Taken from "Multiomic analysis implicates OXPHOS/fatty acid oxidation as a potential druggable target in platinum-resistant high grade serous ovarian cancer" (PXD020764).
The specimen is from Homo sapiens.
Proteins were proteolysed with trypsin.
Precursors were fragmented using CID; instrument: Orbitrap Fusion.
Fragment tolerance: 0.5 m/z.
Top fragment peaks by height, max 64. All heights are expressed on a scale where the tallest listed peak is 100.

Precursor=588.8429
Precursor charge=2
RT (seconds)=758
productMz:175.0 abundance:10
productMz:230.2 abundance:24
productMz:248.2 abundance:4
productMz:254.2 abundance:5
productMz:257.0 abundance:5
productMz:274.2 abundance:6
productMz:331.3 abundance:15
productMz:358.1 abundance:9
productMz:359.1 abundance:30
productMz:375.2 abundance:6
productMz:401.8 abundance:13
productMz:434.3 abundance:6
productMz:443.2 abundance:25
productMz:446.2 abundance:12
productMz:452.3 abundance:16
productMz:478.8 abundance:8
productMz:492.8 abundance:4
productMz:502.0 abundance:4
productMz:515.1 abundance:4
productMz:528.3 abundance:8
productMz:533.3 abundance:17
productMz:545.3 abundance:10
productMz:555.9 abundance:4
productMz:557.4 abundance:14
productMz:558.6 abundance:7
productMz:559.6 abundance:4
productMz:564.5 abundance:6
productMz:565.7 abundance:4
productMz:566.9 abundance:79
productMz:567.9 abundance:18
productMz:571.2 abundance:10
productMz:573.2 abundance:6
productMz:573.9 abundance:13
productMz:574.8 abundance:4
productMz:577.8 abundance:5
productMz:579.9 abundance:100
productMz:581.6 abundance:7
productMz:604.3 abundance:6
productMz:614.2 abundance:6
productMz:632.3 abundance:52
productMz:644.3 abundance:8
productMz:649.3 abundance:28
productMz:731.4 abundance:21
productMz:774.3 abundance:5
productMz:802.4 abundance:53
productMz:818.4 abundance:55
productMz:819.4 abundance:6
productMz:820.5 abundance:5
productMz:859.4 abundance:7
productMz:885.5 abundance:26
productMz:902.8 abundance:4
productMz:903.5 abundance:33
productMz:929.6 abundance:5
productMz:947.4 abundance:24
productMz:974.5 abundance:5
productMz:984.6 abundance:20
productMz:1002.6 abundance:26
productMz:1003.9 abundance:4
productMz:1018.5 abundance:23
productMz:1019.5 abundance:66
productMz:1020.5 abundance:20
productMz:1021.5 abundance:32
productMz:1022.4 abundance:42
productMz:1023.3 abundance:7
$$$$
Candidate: [+229.1629]-ESSVK[+42.0106]TVR
Conf.: 0.99
PTMs: a TMT 6/10/11-plex tag on the N-terminus and acetylation on K5
Chemical formula: C47[13C]4H90N13[15N]O17
Monoisotopic mass: 1175.6713 Da
Error: -0.0 ppm
Share of listed intensity explained: 51%
Bonds covered: 7 of 7
Organism: Homo sapiens
Neutral mass: 1175.671 Da
Order taken from the database: none
Annotated peaks: 175.0 (y1) | 274.2 (y2) | 331.3 (a1) | 358.1 (y3-17) | 359.1 (b1) | 375.2 (y3) | 401.8 (b5^2) | 446.2 (b2) | 452.3 (b6^2) | 528.3 (y4-17) | 533.3 (b3) | 545.3 (y4) | 579.9 (precursor-18^2) | 604.3 (a4) | 614.2 (b4-18) | 632.3 (b4) | 644.3 (y5) | 731.4 (y6) | 802.4 (b5) | 818.4 (y7) | 819.4 (y7 M+1) | 885.5 (b6-18) | 903.5 (b6) | 974.5 (a7) | 984.6 (b7-18) | 1002.6 (b7)